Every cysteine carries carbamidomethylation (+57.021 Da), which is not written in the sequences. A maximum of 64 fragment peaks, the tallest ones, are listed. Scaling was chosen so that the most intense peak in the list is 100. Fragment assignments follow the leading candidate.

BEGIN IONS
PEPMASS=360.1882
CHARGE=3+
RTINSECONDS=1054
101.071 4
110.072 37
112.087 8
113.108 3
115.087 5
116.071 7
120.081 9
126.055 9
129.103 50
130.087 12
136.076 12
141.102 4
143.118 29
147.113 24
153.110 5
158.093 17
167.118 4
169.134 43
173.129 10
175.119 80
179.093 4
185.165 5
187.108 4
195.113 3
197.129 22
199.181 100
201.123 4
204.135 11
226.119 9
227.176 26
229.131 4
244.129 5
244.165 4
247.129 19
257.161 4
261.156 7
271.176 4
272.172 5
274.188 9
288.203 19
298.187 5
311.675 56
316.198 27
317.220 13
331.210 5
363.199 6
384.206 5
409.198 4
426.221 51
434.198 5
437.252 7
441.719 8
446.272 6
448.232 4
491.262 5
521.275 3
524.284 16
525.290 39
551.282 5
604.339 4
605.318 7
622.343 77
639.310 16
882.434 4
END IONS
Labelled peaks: 175.119 = y1 | 274.188 = y2 | 437.252 = y3 | 524.284 = y4 | 639.310 = y5 | 384.206 = y6++ | 882.434 = y7 | 441.719 = y7++ | 197.129 = b2 | 158.093 = y1-NH3 | 257.161 = y2-NH3 | 169.134 = a2 | 112.087 = Imm-R-NH3 | 136.076 = Imm-Y
First choice: PVDKDSYVR
Chance of being right: 0.99
Mods: none
Chemical formula: C47H75N13O16
Theoretical neutral mass: 1077.5455 Da
Precursor error: -2.5 ppm
Backbone bonds with an ion: 7 of 8
Source protein: APOBEC1 complementation factor (A1CF, Q9NQ94)
Position in protein: 303-311
Species: Homo sapiens
Precursor neutral mass: 1077.543 Da

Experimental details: Sample organism: Homo sapiens. Sample details: material: liver tissue; method: LC-MS/MS, Q Exactive HF. Digestion protease: trypsin. Which fragmentation method? HCD.